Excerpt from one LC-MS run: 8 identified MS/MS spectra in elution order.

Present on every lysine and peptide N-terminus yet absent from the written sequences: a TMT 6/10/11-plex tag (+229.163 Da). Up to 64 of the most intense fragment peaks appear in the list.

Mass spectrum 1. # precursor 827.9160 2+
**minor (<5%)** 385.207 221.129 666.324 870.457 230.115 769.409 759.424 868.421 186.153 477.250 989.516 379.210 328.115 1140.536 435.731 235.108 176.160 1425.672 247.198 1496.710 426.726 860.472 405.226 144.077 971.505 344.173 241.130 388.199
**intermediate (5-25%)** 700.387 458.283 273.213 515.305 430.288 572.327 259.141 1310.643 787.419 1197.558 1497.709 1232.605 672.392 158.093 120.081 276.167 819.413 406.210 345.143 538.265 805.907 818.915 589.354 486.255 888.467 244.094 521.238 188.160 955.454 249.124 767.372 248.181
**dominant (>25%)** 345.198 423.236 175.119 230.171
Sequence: DLGGQSTTQDFTR [99%]
Protein match: Isocitric dehydrogenase subunit beta (Idh3b, Q9VD58)
Taxon: Drosophila melanogaster
Peak annotations: b1 (345.20) | y3 (423.24) | y1 (175.12) | intact tag (230.17) | b5 (700.39) | b2 (458.28) | b3 (515.31) | a2 (430.29) | b4 (572.33) | y2-NH3 (259.14) | y12 (1310.64) | b6 (787.42) | y11 (1197.56) | b10 (1232.61) | a5 (672.39) | y1-NH3 (158.09) | Imm-F (120.08) | y2 (276.17) | precursor-NH3^2+ (819.41) | y3-NH3 (406.21) | int. TQD (345.14) | y4 (538.27) | precursor-H2O^2+ (818.92) | b7 (888.47) | int. QD (244.09) | y4-NH3 (521.24) | y8 (955.45) | int. FT (249.12) | y6 (767.37) | int. FT-CO (221.13) | y5 (666.32) | b7-H2O (870.46) | int. TQ (230.12) | b6-H2O (769.41) | a6 (759.42) | y7 (868.42) | b8 (989.52) | y10 (1140.54) | a7 (860.47) | y3-H2O (405.23) | b8-H2O (971.51)

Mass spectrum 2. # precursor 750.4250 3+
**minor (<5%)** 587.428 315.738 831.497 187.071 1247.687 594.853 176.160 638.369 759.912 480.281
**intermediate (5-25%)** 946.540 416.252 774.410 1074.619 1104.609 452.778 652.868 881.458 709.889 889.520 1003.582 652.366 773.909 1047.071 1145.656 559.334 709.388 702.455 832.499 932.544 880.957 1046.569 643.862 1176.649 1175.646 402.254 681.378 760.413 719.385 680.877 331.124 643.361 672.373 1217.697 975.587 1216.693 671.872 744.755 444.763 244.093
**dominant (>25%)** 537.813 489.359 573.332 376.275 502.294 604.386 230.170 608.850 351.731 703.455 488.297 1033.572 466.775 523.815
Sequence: KDETAAAASGGEVDIK [99%]
Protein match: Moira, isoform B (mor, A0A0B4JDA0)
Taxon: Drosophila melanogaster
Peak annotations: b6^2+ (537.81) | y2 (489.36) | b7^2+ (573.33) | y1 (376.28) | b5^2+ (502.29) | y3 (604.39) | intact tag (230.17) | b8^2+ (608.85) | b2^2+ (351.73) | y4 (703.46) | y8 (1033.57) | b4^2+ (466.78) | y7 (946.54) | b3^2+ (416.25) | y14^2+ (774.41) | b6 (1074.62) | y9 (1104.61) | b9^2+ isotope (652.87) | b14^2+ isotope (881.46) | y13^2+ (709.89) | y6 (889.52) | b5 (1003.58) | b9^2+ (652.37) | b12^2+ (773.91) | b7 (1145.66) | b11^2+ (709.39) | b2 (702.46) | y5 (832.50) | b4 (932.54) | b14^2+ (880.96) | b9-H2O^2+ isotope (643.86) | y10 isotope (1176.65) | y10 (1175.65) | b10^2+ isotope (681.38) | b10^2+ (680.88) | int. SGGE (331.12) | b9-H2O^2+ (643.36) | b10-H2O^2+ isotope (672.37) | b8 isotope (1217.70) | a5 (975.59) | b8 (1216.69) | b10-H2O^2+ (671.87) | precursor-NH3^3+ (744.76) | int. GGE (244.09) | b1 (587.43) | b3 (831.50) | int. GE (187.07)

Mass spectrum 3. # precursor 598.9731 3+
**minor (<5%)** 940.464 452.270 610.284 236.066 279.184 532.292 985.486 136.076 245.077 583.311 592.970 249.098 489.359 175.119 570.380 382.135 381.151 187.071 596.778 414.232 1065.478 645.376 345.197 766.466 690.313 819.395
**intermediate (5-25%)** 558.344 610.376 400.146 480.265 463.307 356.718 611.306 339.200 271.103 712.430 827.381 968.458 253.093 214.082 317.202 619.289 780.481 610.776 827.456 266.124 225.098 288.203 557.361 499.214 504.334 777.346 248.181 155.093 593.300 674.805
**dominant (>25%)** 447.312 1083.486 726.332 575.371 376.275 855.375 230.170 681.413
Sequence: SYMDELDHQAK [99%]
Protein match: Tyrosine-protein kinase Fer (FER, P18106)
Taxon: Drosophila melanogaster
Peak annotations: y2 (447.31) | b7 (1083.49) | b4 (726.33) | y3 (575.37) | y1 (376.28) | b5 (855.38) | intact tag (230.17) | y3-NH3 (558.34) | b2 (480.27) | y4^2+ (356.72) | b3 (611.31) | y4 (712.43) | a5 (827.38) | b6 (968.46) | int. DH (253.09) | b1 (317.20) | b8^2+ (610.78) | y5 (827.46) | int. HQ (266.12) | int. DH-CO (225.10) | y3-H2O (557.36) | precursor-NH3^3+ (593.30) | b9^2+ (674.81) | a6 (940.46) | a2 (452.27) | Imm-Y (136.08) | int. DE (245.08) | a3 (583.31) | precursor-H2O^3+ (592.97) | int. DHQ (381.15) | y5^2+ (414.23) | b7-H2O (1065.48)

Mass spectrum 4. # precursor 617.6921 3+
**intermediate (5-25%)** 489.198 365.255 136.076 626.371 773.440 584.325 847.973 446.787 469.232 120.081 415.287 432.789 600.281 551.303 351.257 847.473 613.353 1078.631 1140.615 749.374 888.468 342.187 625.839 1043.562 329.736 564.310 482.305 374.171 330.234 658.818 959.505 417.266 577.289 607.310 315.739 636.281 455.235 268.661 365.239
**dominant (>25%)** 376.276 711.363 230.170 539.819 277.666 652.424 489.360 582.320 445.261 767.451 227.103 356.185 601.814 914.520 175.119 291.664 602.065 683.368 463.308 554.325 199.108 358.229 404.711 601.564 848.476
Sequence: KAAYADFYSK [99%]
Protein match: Cyclope, isoform A (cype, Q9VMS1)
Taxon: Drosophila melanogaster
Peak annotations: y1 (376.28) | intact tag (230.17) | b6^2+ (539.82) | y2 (463.31) | b3^2+ (365.26) | Imm-Y (136.08) | y3 (626.37) | y4 (773.44) | b4^2+ (446.79) | Imm-F (120.08) | b7^2+ (613.35) | b6 (1078.63) | y5 (888.47) | b2^2+ (329.74) | b5^2+ (482.31) | y6 (959.51)

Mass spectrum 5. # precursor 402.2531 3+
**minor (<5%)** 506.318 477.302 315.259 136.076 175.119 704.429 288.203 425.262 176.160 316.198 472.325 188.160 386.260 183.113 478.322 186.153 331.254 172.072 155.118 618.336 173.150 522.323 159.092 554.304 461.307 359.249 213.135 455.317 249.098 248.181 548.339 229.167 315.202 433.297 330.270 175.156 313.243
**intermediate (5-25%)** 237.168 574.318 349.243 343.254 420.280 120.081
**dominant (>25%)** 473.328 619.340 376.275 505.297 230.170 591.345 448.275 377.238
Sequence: FAGNIPK [98%]
Protein match: Aspartate--tRNA ligase, cytoplasmic (AspRS, Q9XYM1)
Taxon: Drosophila melanogaster
Peak annotations: y2 (473.33) | b4 (619.34) | y1 (376.28) | b3 (505.30) | intact tag (230.17) | a4 (591.35) | b2 (448.28) | b1 (377.24) | y2^2+ (237.17) | a1 (349.24) | a2 (420.28) | Imm-F (120.08) | a3 (477.30) | int. GN (172.07) | y1-NH3 (359.25) | y2-H2O (455.32)

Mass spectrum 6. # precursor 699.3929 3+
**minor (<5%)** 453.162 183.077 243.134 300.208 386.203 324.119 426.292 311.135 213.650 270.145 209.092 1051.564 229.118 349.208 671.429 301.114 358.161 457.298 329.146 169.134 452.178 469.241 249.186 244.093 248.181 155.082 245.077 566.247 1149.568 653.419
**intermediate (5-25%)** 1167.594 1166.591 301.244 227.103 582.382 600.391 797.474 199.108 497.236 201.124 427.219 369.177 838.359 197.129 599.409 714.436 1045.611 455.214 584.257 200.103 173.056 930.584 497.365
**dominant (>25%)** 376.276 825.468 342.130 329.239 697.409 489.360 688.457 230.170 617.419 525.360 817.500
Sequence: VPVGDQPEDIEAQIK [99%]
Protein match: dynamin GTPase (Drp1, Q8IHG0)
Taxon: Drosophila melanogaster
Peak annotations: y1 (376.28) | b6 (825.47) | int. PED (342.13) | b1 (329.24) | b5 (697.41) | y2 (489.36) | y4 (688.46) | intact tag (230.17) | y3 (617.42) | b3 (525.36) | y5 (817.50) | b9 isotope (1167.59) | b9 (1166.59) | a1 (301.24) | int. PE (227.10) | b4 (582.38) | y3-NH3 (600.39) | a6 (797.47) | int. PE-CO (199.11) | int. PVGDQ (497.24) | int. DI-CO (201.12) | int. PVGD (369.18) | int. PV (197.13) | y3-H2O (599.41) | y7 (1045.61) | int. PEDI (455.21) | int. PEDIE (584.26) | int. AQ (200.10) | int. GD (173.06) | y6 (930.58) | a3 (497.37) | int. IE (243.13) | int. PED-H2O (324.12) | b2 (426.29) | int. EAQ-H2O (311.14) | int. PE-H2O (209.09) | b8 (1051.56) | int. DI (229.12) | y4-NH3 (671.43) | int. GDQ (301.11) | int. EDI (358.16) | int. EAQ (329.15) | int. PV-CO (169.13) | int. DQ (244.09) | int. ED (245.08) | b9-NH3 (1149.57)

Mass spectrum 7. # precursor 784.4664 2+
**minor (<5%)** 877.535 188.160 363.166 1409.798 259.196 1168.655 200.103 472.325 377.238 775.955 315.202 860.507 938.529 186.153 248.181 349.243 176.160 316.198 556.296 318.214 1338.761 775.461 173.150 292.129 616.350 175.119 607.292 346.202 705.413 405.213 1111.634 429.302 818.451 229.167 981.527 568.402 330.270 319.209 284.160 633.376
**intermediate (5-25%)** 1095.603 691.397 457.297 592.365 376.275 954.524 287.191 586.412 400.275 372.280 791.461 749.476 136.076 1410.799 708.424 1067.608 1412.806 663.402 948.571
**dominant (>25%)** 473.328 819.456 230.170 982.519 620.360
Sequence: GLGYAQYLPK [99%]
Protein match: AFG3 like matrix AAA peptidase subunit 2, isoform A (Afg3l2, Q8T4G5)
Taxon: Drosophila melanogaster
Peak annotations: y2 (473.33) | b6 (819.46) | intact tag (230.17) | b7 (982.52) | b4 (620.36) | b8 (1095.60) | b5 (691.40) | b3 (457.30) | a4 (592.37) | y1 (376.28) | a7 (954.52) | b1 (287.19) | y3 (586.41) | b2 (400.28) | a2 (372.28) | a6 (791.46) | y4 (749.48) | Imm-Y (136.08) | a8 (1067.61) | a5 (663.40) | y6 (948.57) | y5 (877.54) | int. YAQ (363.17) | a1 (259.20) | y8 (1168.66) | int. AQ (200.10) | precursor-NH3^2+ (775.96) | y5-NH3 (860.51) | precursor-H2O^2+ (775.46) | int. QY (292.13) | int. QYL (405.21) | y7 (1111.63) | a3 (429.30) | y3-H2O (568.40)

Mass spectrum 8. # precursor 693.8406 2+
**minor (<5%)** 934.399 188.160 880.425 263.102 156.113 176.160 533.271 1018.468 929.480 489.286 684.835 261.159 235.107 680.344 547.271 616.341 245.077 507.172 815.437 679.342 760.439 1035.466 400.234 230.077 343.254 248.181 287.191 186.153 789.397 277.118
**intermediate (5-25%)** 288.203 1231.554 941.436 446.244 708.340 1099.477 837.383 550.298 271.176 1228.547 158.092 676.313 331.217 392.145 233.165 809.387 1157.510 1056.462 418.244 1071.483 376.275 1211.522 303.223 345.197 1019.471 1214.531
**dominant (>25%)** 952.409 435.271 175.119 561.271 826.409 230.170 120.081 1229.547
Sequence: TDDFEDFLR [99%]
Protein match: Reticulon-like protein (Rtnl1, E1JHT6)
Taxon: Drosophila melanogaster
Peak annotations: b6 (952.41) | y3 (435.27) | y1 (175.12) | b3 (561.27) | y6 (826.41) | intact tag (230.17) | Imm-F (120.08) | y2 (288.20) | y7 (941.44) | b2 (446.24) | b4 (708.34) | b7 (1099.48) | b5 (837.38) | y4 (550.30) | y2-NH3 (271.18) | y1-NH3 (158.09) | b1 (331.22) | int. DFE (392.15) | int. FL-CO (233.17) | y6-NH3 (809.39) | y8 (1056.46) | a7 (1071.48) | a1 (303.22) | b6-H2O (934.40) | int. DF (263.10) | a3 (533.27) | precursor-H2O^2+ (684.84) | int. FL (261.16) | int. DF-CO (235.11) | a4 (680.34) | int. ED (245.08) | int. DDFE (507.17) | y5 (679.34) | int. FE (277.12)

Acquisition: Organism: Drosophila melanogaster. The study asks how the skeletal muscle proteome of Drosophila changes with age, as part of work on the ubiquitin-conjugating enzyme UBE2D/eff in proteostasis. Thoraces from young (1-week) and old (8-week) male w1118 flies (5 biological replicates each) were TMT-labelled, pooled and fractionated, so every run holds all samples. Experimental condition: run type: fraction series; strain: w1118; material: thorax (skeletal muscle), male; mixed conditions: age 1 week and 8 weeks; fraction: 7. The sample was digested using trypsin. Instrument: Orbitrap Fusion; fragmentation: HCD.